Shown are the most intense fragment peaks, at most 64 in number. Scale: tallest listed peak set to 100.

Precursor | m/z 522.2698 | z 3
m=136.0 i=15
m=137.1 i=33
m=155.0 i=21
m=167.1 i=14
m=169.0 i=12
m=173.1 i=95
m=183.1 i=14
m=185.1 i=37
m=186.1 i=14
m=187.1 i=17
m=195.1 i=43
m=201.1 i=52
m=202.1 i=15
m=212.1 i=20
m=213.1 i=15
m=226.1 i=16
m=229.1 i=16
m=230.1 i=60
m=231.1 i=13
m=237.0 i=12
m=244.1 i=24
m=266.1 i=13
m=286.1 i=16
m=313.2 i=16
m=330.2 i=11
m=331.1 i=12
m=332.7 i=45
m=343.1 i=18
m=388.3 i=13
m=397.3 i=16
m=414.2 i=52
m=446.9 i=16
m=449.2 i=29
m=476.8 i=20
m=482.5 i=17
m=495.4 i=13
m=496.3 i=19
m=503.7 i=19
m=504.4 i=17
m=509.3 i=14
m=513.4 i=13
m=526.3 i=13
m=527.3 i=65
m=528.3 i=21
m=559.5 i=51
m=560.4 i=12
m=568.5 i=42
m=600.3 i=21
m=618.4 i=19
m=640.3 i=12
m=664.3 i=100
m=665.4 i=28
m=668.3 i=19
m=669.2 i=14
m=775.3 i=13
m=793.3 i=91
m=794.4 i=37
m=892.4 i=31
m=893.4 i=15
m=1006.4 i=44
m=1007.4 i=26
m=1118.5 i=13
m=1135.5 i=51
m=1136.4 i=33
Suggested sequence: TQTVENVEHLQTR(+10.01)
Reliability: very high
Chemical formula: C58[13C]6H107N17[15N]4O24 | Theoretical neutral mass: 1563.7881 Da | Mass error: -0.3 ppm | Backbone bonds with an ion: 11 of 12 | Source protein: TELO2-interacting protein 1 homolog (TTI1, O43156) | Stretches of unproven order: T1-Q2
Peak labels: 167.1 -> y1-H2O+, 185.1 -> y1+, 212.1 -> b2-H2O+, 230.1 -> b2+, 286.1 -> y2+, 313.2 -> b3-H2O+, 331.1 -> b3+, 332.7 -> y5++, 397.3 -> y6++, 414.2 -> y3+, 446.9 -> y7++, 503.7 -> y8++, 509.3 -> y4-H2O+, 527.3 -> y4+, 528.3 -> y4+ M+1, 568.5 -> y9++, 640.3 -> b11++, 664.3 -> y5+, 665.4 -> y5+ M+1, 668.3 -> y11++, 775.3 -> y6-H2O+, 793.3 -> y6+, 794.4 -> y6+ M+1, 892.4 -> y7+, 893.4 -> y7+ M+1, 1006.4 -> y8+, 1007.4 -> y8+ M+1, 1118.5 -> y9-NH3+, 1135.5 -> y9+, 1136.4 -> y9+ M+1

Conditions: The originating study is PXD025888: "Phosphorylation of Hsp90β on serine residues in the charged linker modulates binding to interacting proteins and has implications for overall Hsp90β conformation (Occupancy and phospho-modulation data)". The specimen is from Homo sapiens. Instrument used: Orbitrap Fusion. Fragment masses are of low resolution, good to about 0.5 m/z.